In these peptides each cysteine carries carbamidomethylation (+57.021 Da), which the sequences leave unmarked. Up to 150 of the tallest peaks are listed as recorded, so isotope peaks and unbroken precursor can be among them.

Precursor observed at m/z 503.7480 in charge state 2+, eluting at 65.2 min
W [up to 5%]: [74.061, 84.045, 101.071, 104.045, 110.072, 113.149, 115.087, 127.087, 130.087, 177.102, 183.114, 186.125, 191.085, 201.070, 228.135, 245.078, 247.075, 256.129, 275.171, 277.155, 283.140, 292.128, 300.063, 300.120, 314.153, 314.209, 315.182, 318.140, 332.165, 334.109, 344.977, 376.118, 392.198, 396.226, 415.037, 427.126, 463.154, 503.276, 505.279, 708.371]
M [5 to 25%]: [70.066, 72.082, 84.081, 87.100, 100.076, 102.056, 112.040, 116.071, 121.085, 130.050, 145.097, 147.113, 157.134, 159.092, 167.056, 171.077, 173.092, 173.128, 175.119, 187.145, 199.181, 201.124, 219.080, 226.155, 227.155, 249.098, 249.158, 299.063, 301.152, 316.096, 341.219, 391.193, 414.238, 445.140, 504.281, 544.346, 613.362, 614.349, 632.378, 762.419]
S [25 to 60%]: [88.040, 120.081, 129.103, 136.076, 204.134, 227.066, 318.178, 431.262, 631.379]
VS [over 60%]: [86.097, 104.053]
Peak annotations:
147.113	y1 +K
204.134	y2 +G
318.178	y3 +N
431.262	y4 +L
544.346	y5 +L
631.379	y6 +S
762.419	y7 +M
130.050	b1 +(+42.01)-S
245.078	b2 +D
376.118	b3 +M
463.154	b4 +S
129.103	y1-H2O
130.087	y1-NH3
186.125	y2-H2O
301.152	y3-NH3
414.238	y4-NH3
613.362	y6-H2O
614.349	y6-NH3
227.066	b2-H2O
445.140	b4-H2O
102.056	a1
173.128	internal-SL-CO
183.114	internal-SL-H2O
191.085	internal-MS-CO
201.070	internal-MS-H2O
201.124	internal-SL
219.080	internal-MS
228.135	internal-LN
247.075	internal-DM
314.153	internal-MSL-H2O
314.209	internal-SLL
316.096	internal-DMS-H2O
332.165	internal-MSL
334.109	internal-DMS
341.219	internal-LLN
84.081	imm K-NH3
86.097	imm L/I
88.040	imm D
104.053	imm M
87.100	imm L/I M+1
632.378	y6 M+1
Ranked matches:
#1 (+42.01)-SDMSLLNGK: almost certain
Chemical formula: C41H71N11O16S
Precursor mass error: +1.3 ppm
Intensity explained: 66%
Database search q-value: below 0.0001
Taxon: Dreissena polymorpha
Neutral mass: 1005.481 Da

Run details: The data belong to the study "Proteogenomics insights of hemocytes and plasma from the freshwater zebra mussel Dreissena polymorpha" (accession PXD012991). The sample was obtained from Dreissena polymorpha. Proteolysis was carried out with trypsin. Instrument for these spectra: Q Exactive.